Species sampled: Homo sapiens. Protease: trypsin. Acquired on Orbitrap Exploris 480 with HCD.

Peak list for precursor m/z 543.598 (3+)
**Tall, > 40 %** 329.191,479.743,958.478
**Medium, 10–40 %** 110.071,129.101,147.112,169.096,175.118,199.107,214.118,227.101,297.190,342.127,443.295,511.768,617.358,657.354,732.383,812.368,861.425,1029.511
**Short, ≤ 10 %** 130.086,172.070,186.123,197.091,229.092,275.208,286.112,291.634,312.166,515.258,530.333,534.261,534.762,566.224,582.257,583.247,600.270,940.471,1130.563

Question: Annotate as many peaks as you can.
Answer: 147.112 = y1 | 275.208 = y2 | 443.295 = y4 | 617.358 = y6 | 732.383 = y7 | 861.425 = y8 | 958.478 = y9 | 479.743 = y9^2 | 1029.511 = y10 | 515.258 = y10^2 | 1130.563 = y11 | 214.118 = b2 | 600.270 = b6 | 129.101 = y1-18 | 130.086 = y1-17 | 940.471 = y9-18 | 197.091 = b2-17 | 582.257 = b6-18 | 583.247 = b6-17 | 186.123 = a2 | 169.096 = AP internal | 172.070 = NG internal | 199.107 = PE-28 internal | 227.101 = PE internal | 229.092 = NN internal | 286.112 = NNG internal | 297.190 = PAK internal | 342.127 = PED internal

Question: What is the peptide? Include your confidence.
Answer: VNNGNTAPEDSSPAKK - secure, 99%

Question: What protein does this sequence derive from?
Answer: Poly [ADP-ribose] polymerase 2 (PARP2, Q9UGN5), residues 23 to 38.

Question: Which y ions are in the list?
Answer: y1, y2, y4, y6, y7, y8, y9, y10 and y11.

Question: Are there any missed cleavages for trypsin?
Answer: The chain stayed uncut after K15, which makes 1.